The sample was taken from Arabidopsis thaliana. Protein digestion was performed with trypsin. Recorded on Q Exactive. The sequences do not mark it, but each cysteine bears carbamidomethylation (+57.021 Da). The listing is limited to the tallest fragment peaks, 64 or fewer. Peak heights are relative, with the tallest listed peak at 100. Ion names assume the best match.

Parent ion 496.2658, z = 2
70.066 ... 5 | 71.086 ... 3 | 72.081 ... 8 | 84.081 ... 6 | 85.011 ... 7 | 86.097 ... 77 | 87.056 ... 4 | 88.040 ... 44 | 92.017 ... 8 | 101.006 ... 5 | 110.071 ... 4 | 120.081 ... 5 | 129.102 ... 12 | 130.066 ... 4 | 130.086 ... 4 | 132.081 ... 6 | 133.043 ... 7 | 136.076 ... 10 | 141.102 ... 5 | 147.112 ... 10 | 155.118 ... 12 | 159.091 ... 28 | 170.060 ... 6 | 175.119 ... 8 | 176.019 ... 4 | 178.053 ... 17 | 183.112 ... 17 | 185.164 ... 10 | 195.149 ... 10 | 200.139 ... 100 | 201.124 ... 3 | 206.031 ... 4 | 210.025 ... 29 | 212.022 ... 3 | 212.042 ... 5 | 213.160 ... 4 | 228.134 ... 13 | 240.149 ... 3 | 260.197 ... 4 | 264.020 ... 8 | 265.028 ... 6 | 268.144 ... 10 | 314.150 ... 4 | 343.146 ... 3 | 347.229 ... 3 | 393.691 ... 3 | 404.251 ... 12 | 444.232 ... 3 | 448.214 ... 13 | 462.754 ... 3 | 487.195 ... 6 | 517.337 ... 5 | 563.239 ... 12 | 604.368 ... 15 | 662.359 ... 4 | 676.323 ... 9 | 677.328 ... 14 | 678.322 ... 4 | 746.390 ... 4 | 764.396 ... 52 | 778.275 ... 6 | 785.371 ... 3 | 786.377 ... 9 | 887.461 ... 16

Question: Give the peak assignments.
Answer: 147.112 is y1 | 260.197 is y2 | 347.229 is y3 | 404.251 is y4 | 517.337 is y5 | 604.368 is y6 | 764.396 is y7 | 228.134 is b2 | 129.102 is y1-H2O | 130.086 is y1-NH3 | 746.390 is y7-H2O | 87.056 is a1 | 200.139 is a2 | 183.112 is int SL-H2O | 201.124 is int SL | 84.081 is imm K-NH3 | 86.097 is imm L/I | 133.043 is imm C(cam)

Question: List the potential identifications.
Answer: NICSLGSIK (confidence 99%)

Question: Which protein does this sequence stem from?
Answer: FAS1 domain-containing protein (A0MFG3), residues 148 to 156; number of other genes with the same peptide: 6.

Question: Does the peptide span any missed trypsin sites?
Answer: It has none.

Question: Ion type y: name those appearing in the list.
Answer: y1, y2, y3, y4, y5, y6 and y7.